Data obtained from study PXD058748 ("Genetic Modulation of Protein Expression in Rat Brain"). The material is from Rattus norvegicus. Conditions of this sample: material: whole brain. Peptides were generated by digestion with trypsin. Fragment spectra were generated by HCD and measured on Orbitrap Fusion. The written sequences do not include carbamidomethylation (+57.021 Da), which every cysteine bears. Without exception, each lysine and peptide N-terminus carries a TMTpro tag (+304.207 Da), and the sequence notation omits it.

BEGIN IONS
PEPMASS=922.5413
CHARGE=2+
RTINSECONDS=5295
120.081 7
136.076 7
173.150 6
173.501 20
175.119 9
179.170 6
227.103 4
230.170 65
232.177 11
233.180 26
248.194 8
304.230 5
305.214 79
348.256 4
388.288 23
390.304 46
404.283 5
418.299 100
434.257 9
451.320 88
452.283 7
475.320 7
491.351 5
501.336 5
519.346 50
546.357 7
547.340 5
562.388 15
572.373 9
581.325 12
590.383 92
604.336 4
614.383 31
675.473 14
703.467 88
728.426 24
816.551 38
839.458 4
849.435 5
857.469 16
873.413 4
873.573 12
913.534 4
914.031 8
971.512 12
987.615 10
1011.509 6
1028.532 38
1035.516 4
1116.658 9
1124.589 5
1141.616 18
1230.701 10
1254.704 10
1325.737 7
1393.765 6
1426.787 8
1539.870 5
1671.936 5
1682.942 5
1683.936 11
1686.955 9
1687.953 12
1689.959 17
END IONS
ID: LTALLGNENYK
Confidence: near certain
Not ruled out: none close
Mods: only the fixed ones
Monoisotopic mass: 1843.0700 Da
Explained intensity: 73%
Bonds covered: 10 of 10
Measured neutral mass: 1843.068 Da
Order taken from the database: none
Peak annotations: 136.076 immonium Y, 305.214 tag ion, 390.304 a1, 418.299 b1, 451.320 y1, 491.351 a2, 501.336 b2-H2O, 519.346 b2, 562.388 a3, 572.373 b3-H2O, 590.383 b3, 614.383 y2, 675.473 a4, 703.467 b4, 728.426 y3, 816.551 b5, 839.458 y4-H2O, 857.469 y4, 873.573 b6, 913.534 prec-H2O^2, 914.031 prec-NH3^2, 971.512 y5, 987.615 b7, 1011.509 y6-NH3, 1028.532 y6, 1116.658 b8, 1124.589 y7-NH3, 1141.616 y7, 1230.701 b9, 1254.704 y8, 1325.737 y9, 1393.765 b10, 1426.787 y10